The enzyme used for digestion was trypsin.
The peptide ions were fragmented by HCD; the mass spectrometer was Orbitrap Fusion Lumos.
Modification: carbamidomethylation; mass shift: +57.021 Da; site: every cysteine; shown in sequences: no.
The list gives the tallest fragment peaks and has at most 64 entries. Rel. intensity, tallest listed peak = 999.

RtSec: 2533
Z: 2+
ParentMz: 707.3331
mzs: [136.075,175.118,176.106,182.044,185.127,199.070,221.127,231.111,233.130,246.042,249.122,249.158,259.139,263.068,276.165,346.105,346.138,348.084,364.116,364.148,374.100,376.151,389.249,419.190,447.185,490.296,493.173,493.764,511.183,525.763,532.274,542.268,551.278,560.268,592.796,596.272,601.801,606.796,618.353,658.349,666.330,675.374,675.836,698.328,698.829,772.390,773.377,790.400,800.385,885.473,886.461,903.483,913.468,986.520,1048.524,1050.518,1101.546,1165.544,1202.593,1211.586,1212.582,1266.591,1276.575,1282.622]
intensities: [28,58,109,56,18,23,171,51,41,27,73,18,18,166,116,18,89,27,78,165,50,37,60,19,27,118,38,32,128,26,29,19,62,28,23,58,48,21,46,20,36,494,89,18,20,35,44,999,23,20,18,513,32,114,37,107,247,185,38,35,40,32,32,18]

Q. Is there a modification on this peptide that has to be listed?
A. Yes, the peptide has oxidation on M4.

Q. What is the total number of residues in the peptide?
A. Its length is 12 residues.

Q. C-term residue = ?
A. R (arginine).

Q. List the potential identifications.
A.
  FTDM[Oxidation]IDGQTITR (0.99)

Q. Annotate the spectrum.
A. y1 175.12; a2 221.13; b2-18 231.11; b2 249.12; y2-17 259.14; int DM[Oxidation] 263.07; y2 276.17; int TDM[Oxidation]-18 346.11; b3-18 346.14; int TDM[Oxidation] 364.12; b3 364.15; int DM[Oxidation]I 376.15; y3 389.25; b4-64 447.19; y4 490.30; b4-18 493.17; y9-64^2 493.76; b4 511.18; y9^2 525.76; b5-64 560.27; y5 618.35; y6-17 658.35; y6 675.37; precursor-18^2 698.33; precursor-18^2+i 698.83; y7-18 772.39; y7-17 773.38; y7 790.40; y8-18 885.47; y8-17 886.46; y8 903.48; y9-64 986.52; y9 1050.52; y10-64 1101.55; y10 1165.54; y11-64 1202.59; y11 1266.59

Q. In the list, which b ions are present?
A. b2, b3 and b4.

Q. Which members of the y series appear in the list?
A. y1, y2, y3, y4, y5, y6, y7, y8, y9, y10 and y11.

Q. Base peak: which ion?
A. The ion y7 gives the peak at m/z 790.400; it corresponds to the last 7 residues (DGQTITR), charge 1+.

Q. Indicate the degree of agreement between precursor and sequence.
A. The theoretical m/z is 707.3376, which gives an error of -6.3 ppm.